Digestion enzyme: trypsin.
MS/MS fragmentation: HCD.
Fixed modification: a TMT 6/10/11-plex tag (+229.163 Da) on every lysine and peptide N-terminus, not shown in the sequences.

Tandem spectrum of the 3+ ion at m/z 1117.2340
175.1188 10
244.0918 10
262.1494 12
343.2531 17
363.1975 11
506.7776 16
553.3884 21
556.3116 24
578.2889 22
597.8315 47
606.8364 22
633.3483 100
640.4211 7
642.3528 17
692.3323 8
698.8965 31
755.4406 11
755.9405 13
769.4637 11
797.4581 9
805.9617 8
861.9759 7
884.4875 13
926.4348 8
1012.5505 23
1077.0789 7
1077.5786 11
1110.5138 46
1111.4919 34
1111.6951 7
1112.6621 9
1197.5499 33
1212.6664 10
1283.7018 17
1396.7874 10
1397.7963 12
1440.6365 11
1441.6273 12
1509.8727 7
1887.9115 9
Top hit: LPISEDQVTALITEAVNESPSSFNSQTSR, 90%
Molecular formula: C140[13C]4H234N37[15N]O53; Calculated mass: 3348.6888 Da; Error: -2.6 ppm; Neutral mass: 3348.680 Da; Order not shown by the fragments: P2-I3, V8-T9, T13-V16, N17-E18, P20-S21, S22-F23, S25-Q26
Fragment matches:
175.1188 10 y1
244.0918 10 DQ internal
262.1494 12 y2
343.2531 17 b1
363.1975 11 y3
506.7776 16 ?
553.3884 21 b3
556.3116 24 ?
578.2889 22 y5
597.8315 47 ?
606.8364 22 ?
633.3483 100 ?
640.4211 7 b4
642.3528 17 ?
692.3323 8 y6
698.8965 31 ?
755.4406 11 ?
755.9405 13 ?
769.4637 11 b5
797.4581 9 ?
805.9617 8 ?
861.9759 7 ?
884.4875 13 b6
926.4348 8 y8
1012.5505 23 b7
1077.0789 7 ?
1077.5786 11 ?
1110.5138 46 y10
1111.4919 34 ?
1111.6951 7 ?
1112.6621 9 ?
1197.5499 33 y11
1212.6664 10 b9
1283.7018 17 b10
1396.7874 10 b11
1397.7963 12 b11 13C
1440.6365 11 y13
1441.6273 12 y13 13C
1509.8727 7 b12
1887.9115 9 ?